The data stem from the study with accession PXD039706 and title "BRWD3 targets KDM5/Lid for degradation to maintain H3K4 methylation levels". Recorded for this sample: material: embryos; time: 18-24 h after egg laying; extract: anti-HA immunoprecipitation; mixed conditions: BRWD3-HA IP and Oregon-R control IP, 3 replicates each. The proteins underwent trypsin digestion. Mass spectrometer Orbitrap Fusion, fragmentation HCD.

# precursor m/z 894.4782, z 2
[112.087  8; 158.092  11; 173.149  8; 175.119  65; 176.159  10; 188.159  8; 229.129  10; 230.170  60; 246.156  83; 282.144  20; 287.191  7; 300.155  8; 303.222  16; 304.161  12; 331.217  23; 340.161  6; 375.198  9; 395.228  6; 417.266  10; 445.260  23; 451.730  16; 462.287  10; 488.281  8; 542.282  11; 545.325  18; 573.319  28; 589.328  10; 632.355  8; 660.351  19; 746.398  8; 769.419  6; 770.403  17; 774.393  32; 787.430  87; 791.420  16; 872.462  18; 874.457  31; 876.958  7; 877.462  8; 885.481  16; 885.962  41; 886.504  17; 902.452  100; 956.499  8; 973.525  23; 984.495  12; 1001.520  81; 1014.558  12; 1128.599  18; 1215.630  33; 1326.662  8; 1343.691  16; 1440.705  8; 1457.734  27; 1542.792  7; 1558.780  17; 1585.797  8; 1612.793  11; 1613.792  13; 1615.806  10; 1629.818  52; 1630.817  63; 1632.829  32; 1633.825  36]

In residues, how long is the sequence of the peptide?
Number of residues: 14.

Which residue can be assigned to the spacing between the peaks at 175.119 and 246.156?
Gap: 71.037 | Match: alanine (A) | Residue mass: 71.037

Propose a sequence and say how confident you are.
- [TMT6plex]-TNQSNQVPTTLEAR [almost certain]

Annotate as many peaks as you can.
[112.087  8 [R-17 immonium]; 158.092  11 [y1-17]; 173.149  8 [?]; 175.119  65 [y1]; 176.159  10 [?]; 188.159  8 [?]; 229.129  10 [y2-17]; 230.170  60 [whole tag]; 246.156  83 [y2]; 282.144  20 [int(PTT-18)]; 287.191  7 [?]; 300.155  8 [int(PTT)]; 303.222  16 [a1]; 304.161  12 [?]; 331.217  23 [b1]; 340.161  6 [?]; 375.198  9 [y3]; 395.228  6 [?]; 417.266  10 [a2]; 445.260  23 [b2]; 451.730  16 [?]; 462.287  10 [?]; 488.281  8 [y4]; 542.282  11 [int(PTTLE)]; 545.325  18 [a3]; 573.319  28 [b3]; 589.328  10 [y5]; 632.355  8 [a4]; 660.351  19 [b4]; 746.398  8 [a5]; 769.419  6 [y7-18]; 770.403  17 [y7-17]; 774.393  32 [b5]; 787.430  87 [y7]; 791.420  16 [?]; 872.462  18 [?]; 874.457  31 [a6]; 876.958  7 [?]; 877.462  8 [?]; 885.481  16 [?]; 885.962  41 [precursor-17(2+)]; 886.504  17 [y8]; 902.452  100 [b6]; 956.499  8 [?]; 973.525  23 [a7]; 984.495  12 [b7-17]; 1001.520  81 [b7]; 1014.558  12 [y9]; 1128.599  18 [y10]; 1215.630  33 [y11]; 1326.662  8 [y12-17]; 1343.691  16 [y12]; 1440.705  8 [y13-17]; 1457.734  27 [y13]; 1542.792  7 [b12]; 1558.780  17 [?]; 1585.797  8 [?]; 1612.793  11 [?]; 1613.792  13 [?]; 1615.806  10 [?]; 1629.818  52 [?]; 1630.817  63 [?]; 1632.829  32 [?]; 1633.825  36 [?]]

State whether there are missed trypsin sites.
Zero.

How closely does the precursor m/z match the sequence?
m/z (calc) = 894.4761; error = +2.4 ppm.

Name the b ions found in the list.
b1, b2, b3, b4, b5, b6, b7 and b12.